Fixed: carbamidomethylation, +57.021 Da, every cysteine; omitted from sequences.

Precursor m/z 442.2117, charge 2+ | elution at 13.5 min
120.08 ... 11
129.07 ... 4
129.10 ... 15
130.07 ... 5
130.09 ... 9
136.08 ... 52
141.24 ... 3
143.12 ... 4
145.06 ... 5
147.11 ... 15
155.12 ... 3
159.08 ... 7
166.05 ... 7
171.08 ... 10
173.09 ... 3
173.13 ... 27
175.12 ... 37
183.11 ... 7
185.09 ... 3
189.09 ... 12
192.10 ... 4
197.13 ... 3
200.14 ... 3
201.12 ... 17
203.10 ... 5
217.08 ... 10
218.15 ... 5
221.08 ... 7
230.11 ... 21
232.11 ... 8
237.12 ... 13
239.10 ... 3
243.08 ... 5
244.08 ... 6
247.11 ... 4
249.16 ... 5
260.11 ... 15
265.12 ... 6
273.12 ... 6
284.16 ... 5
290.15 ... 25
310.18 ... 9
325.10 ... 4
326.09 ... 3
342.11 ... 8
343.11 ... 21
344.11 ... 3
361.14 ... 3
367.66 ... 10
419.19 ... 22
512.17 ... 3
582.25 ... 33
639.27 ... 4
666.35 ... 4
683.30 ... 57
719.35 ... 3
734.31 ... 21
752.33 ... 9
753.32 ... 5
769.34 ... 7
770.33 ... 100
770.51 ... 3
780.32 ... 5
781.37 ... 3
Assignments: y1 +R at 175.12, y2 +D at 290.15, y3 +E at 419.19, y4 +Y at 582.25, y5 +T at 683.30, y6 +S at 770.33, b2 +IS at 201.12, y2-NH3 at 273.12, y6-H2O at 752.33, b2-H2O at 183.11, a2 at 173.13, ST-H2O internal at 171.08, ST internal at 189.09, TY-CO internal at 237.12, TY-H2O internal at 247.11, TY internal at 265.12, immonium Y at 136.08
Top hit: ISTYEDR, confident
Modifications: none; Chemical formula: C37H58N10O15; Share of listed intensity explained: 58%; Cleavages seen: 6 of 6; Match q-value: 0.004; Residues the ladder does not order: none

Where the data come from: The sample analysed here came from Homo sapiens. Metaproteomics of stool from recurrent Clostridioides difficile infection patients treated with lyophilized fecal microbiota transplant (LFMT) or lyophilized sterile fecal filtrate (LSFF), at baseline and 24 weeks after treatment. The investigational products themselves were also compared, split into soluble and insoluble fractions. The runs here appear to be the investigational product fractions. Products resuspended in water, centrifuged into soluble and insoluble fractions; SDS boiling, bead-beating, FASP trypsin/LysC digestion, C18 cleanup; label-free DDA on Vanquish Neo nanoLC with EASY-Spray C18 column and Orbitrap Exploris 480. Proteins were proteolysed with trypsin. Instrument = Orbitrap Exploris 480; fragmentation = HCD.